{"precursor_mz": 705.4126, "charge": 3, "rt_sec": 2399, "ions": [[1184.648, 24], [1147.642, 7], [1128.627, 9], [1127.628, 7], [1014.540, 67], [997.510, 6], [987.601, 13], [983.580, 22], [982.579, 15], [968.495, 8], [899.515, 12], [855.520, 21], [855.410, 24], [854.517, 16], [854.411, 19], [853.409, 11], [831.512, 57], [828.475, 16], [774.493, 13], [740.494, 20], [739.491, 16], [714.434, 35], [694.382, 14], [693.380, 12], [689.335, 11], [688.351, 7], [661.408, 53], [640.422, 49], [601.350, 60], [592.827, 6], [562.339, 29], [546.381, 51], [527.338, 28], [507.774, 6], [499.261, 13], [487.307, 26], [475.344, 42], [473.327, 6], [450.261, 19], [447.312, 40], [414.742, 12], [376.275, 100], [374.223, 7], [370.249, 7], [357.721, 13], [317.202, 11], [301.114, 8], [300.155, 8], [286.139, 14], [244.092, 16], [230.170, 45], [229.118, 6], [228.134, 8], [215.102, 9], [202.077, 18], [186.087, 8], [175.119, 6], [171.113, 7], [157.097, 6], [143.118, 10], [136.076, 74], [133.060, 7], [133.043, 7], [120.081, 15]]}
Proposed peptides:
- [TMT6plex]-SGINLNADLGVGLDAVK[TMT6plex] (very strong, 99%)
Mods: a TMT 6/10/11-plex tag on the N-terminus and a TMT 6/10/11-plex tag on K17
Molecular formula: C87[13C]8H162N22[15N]2O29
Theoretical neutral mass: 2113.2149 Da
Matched intensity: 55%
Bond coverage: 16 of 16
From protein: TonB-dependent receptor (EU348_00040, A0A411DH30)
Location: 251-267
Peak annotations: y1 +K[TMT6plex] 376.275, y2 +V 475.344, y3 +A 546.381, y4 +D 661.408, y5 +L 774.493, y6 +G 831.512, y8 +GV 987.601, b1 +[TMT6plex]-S 317.202, b2 +G 374.223, b3 +I 487.307, b4 +N 601.350, b5 +L 714.434, b6 +N 828.475, b7 +A 899.515, b8 +D 1014.540, b9 +L 1127.628, b10 +G 1184.648, b8-NH3 997.510, int GI-CO 143.118, int GV 157.097, int GI 171.113, int NA 186.087, int IN 228.134, int DL 229.118, int DLG 286.139, int ADL 300.155, int NAD 301.114, tag ion 230.170, b9 isotope 1128.627

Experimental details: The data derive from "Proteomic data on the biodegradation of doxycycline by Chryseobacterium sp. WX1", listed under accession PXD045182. Origin (species): Chryseobacterium sp. P567. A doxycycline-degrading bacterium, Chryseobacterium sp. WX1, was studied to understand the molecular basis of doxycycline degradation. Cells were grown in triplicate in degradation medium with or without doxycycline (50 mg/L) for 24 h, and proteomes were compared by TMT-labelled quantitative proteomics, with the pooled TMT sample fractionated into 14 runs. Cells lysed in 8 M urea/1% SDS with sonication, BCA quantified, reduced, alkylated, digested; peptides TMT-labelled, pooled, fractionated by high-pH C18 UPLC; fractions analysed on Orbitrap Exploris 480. Experimental condition: strain: WX1; material: cells; time: 24 h; medium: doxycycline degradation medium. Digest: trypsin. Recorded with HCD fragmentation (instrument: Orbitrap Exploris 480).